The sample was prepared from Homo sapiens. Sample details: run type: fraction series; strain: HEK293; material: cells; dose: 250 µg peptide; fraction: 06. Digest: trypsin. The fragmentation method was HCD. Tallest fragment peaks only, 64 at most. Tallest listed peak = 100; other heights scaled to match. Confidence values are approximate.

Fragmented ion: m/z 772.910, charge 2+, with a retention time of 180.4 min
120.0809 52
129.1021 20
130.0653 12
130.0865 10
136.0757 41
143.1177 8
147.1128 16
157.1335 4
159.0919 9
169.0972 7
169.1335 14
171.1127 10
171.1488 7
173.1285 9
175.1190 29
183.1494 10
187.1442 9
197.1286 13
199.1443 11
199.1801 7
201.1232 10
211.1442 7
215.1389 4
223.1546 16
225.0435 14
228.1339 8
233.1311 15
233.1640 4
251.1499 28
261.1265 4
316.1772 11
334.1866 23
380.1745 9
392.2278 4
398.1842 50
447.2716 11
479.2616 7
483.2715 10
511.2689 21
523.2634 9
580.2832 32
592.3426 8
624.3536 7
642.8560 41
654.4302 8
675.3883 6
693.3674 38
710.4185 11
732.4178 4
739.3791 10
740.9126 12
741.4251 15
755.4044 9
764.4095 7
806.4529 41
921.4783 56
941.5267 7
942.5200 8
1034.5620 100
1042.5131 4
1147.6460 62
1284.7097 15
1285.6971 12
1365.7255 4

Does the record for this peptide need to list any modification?
Yes, the following: oxidation on M1.

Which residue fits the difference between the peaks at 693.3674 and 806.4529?
The step is 113.0855; leucine or isoleucine (L/I) has residue mass 113.0841 and matches it.

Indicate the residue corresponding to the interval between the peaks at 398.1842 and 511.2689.
The match is leucine or isoleucine (L/I): gap 113.0847, residue mass 113.0841.

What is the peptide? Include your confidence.
M(ox)LHLLDIIGGSFGR
Reliability: very strong
Lower-ranked matches: none

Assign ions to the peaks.
120.0809,Imm-F
143.1177,int. IG-CO
171.1127,int. IG
175.1190,y1
197.1286,b2-CH4SO
223.1546,int. LH-CO
228.1339,int. IGG
233.1311,a2
251.1499,int. LH
261.1265,b2
334.1866,b3-CH4SO
380.1745,b3-H2O
398.1842,b3
447.2716,b4-CH4SO
479.2616,int. HLLD
483.2715,a4
511.2689,b4
523.2634,y5
580.2832,y6
624.3536,b5
642.8560,y12++
693.3674,y7
739.3791,b6
740.9126,precursor-CH4SO++
764.4095,precursor-NH3++
806.4529,y8
921.4783,y9
1034.5620,y10
1147.6460,y11
1284.7097,y12

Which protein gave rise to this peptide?
Cytoplasmic dynein 2 heavy chain 1 (DYNC2H1, Q8NCM8), residues 248 to 261.

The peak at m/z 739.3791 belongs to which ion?
It is b6 at m/z 739.3791: the first 6 residues (MLHLLD), charge 1+.